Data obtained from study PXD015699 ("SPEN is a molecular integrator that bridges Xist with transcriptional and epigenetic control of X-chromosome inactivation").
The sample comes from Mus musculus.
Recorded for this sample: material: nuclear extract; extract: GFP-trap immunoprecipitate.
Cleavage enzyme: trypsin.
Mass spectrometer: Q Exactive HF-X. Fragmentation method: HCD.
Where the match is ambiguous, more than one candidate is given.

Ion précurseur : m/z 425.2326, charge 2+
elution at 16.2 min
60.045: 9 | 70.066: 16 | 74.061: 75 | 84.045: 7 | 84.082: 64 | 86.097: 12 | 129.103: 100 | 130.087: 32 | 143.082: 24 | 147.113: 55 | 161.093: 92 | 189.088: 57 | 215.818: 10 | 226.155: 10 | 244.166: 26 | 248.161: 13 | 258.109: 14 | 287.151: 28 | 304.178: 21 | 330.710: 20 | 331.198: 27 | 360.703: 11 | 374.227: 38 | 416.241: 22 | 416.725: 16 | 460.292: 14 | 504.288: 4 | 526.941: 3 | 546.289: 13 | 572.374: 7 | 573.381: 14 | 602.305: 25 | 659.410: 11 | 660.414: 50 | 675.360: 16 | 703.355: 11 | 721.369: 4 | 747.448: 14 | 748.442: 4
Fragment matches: y1 (147.113); y2 (248.161); y5 (546.289); b2 (304.178); b5 (602.305); b6 (703.355); y1-H2O (129.103); y1-NH3 (130.087); b2-NH3 (287.151); a6 (675.360); parent-NH3²⁺ (416.725); imm. S (60.045); imm. P (70.066); imm. T (74.061); imm. K-NH3 (84.082)
First choice: FRPSNTK - 0.90
Chemical formula: C37H60N12O11; Theoretical neutral mass: 848.4505 Da; Mass error: +0.2 ppm; Matched intensity: 50%; Species: Mus musculus; Precursor neutral mass: 848.451 Da; Order not shown by the fragments: F1-R2, P3-N5